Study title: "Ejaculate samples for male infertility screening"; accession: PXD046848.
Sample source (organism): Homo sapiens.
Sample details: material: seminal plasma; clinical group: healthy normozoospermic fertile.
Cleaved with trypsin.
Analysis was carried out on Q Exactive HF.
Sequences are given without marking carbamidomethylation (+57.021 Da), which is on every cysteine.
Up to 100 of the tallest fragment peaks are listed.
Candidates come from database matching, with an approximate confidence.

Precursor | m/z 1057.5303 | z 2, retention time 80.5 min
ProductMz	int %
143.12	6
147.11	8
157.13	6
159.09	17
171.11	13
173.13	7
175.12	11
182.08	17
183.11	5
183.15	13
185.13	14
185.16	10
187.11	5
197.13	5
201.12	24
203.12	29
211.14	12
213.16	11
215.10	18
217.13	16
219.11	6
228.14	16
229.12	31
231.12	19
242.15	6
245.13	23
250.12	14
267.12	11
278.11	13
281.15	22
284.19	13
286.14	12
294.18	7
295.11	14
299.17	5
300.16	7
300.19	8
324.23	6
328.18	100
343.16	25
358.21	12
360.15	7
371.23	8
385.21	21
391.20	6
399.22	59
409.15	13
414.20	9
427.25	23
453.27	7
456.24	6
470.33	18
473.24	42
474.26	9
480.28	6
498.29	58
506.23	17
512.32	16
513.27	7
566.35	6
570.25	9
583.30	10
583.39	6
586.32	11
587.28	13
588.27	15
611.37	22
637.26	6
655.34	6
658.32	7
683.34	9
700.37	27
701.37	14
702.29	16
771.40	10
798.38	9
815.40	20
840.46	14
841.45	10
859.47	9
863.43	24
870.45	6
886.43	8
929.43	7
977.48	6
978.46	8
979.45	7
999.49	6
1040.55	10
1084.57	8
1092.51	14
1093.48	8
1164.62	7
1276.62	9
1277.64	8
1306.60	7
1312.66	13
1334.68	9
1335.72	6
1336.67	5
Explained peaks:
182.08: y1 +Y
281.15: y2 +V
215.10: b2 +VD
328.18: b3 +I
427.25: b4 +V
498.29: b5 +A
611.37: b6 +I
840.46: b8 +ND
1084.57: b10 +PF
1312.66: b12 +ID
480.28: b5-H2O
187.11: a2
300.19: a3
299.17: internal AIN
343.16: internal IND
358.21: internal PFI
409.15: internal NYM
414.20: internal AIND
473.24: internal DPFI
506.23: internal DLNY
586.32: internal PFIDL
700.37: internal PFIDLN
Peptide call: VDIVAINDPFIDLNYMVY, 0.99
PTMs: none
Mass error: +0.9 ppm
Bonds covered: 10 of 17
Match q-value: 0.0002
Source protein: Glyceraldehyde-3-phosphate dehydrogenase (GAPDH, P04406)
Position in protein: 28-45
Taxon: Homo sapiens
Precursor neutral mass: 2113.046 Da
Order taken from the database: V1-D2, N7-D8, P9-F10, I11-D12, L13-M16